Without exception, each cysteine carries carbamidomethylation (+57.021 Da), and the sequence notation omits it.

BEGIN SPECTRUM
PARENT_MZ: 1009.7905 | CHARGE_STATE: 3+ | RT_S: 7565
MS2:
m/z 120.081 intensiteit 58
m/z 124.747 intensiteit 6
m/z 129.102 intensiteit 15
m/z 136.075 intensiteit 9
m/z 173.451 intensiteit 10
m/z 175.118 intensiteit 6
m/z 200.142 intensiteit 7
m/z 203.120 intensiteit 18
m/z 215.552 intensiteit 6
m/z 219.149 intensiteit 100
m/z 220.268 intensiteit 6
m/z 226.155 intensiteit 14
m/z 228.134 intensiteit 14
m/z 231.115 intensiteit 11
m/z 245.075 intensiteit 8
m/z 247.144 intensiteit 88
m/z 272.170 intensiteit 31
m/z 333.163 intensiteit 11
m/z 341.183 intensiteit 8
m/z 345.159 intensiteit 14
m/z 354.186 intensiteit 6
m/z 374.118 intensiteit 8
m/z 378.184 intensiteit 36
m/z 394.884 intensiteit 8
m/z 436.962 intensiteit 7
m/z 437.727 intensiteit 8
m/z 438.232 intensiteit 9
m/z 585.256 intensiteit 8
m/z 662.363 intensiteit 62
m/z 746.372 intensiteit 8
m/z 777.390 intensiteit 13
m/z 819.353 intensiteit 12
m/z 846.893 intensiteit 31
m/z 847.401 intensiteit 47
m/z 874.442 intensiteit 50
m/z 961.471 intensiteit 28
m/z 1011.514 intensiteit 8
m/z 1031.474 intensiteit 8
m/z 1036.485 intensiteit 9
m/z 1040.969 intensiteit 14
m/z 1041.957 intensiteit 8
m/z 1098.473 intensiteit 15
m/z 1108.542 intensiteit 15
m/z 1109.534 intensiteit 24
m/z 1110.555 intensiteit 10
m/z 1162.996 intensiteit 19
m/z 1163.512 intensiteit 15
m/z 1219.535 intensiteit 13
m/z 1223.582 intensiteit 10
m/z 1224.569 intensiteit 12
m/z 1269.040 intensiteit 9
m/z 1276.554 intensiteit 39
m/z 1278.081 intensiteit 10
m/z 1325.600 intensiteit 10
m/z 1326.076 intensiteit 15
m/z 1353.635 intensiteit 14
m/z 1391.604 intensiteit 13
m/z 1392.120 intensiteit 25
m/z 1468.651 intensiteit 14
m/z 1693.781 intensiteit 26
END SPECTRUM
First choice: FVMVNLEDEEEPKDEDFSPDGGYIPR [90%]
Modified residues: none | Calculated monoisotopic mass: 3026.3491 Da | Error: +0.2 ppm | Intensity explained: 63% | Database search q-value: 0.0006 | Precursor neutral mass: 3026.350 Da
Labelled peaks: {"y1": 175.118, "y2": 272.170, "y6": 662.363, "y7": 777.390, "y8": 874.442, "y8²⁺": 437.727, "y9": 961.471, "y10": 1108.542, "y11": 1223.582, "y15²⁺": 846.893, "y23²⁺": 1325.600, "b2": 247.144, "b3": 378.184, "y18-H2O²⁺": 1031.474, "a2": 219.149, "internal VM-CO": 203.120, "internal PK": 226.155, "internal NL": 228.134, "internal VM": 231.115, "internal ED": 245.075, "internal PKD": 341.183, "internal MVN": 345.159, "internal EDE": 374.118, "imm(F)": 120.081, "imm(Y)": 136.075, "y8²⁺+i": 438.232, "y15²⁺+i": 847.401}

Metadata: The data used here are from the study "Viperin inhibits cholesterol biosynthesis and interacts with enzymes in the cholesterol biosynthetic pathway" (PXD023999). Organism(s): Homo sapiens. The study asks how the antiviral protein viperin affects cholesterol biosynthesis and which proteins it binds. FLAG-tagged viperin or empty vector was expressed in HEK293T cells, and anti-FLAG immunoprecipitates were analysed by label-free proteomics in triplicate to define the viperin interactome. Cleaved with trypsin. Spectra were acquired by HCD fragmentation; the instrument was Orbitrap Fusion.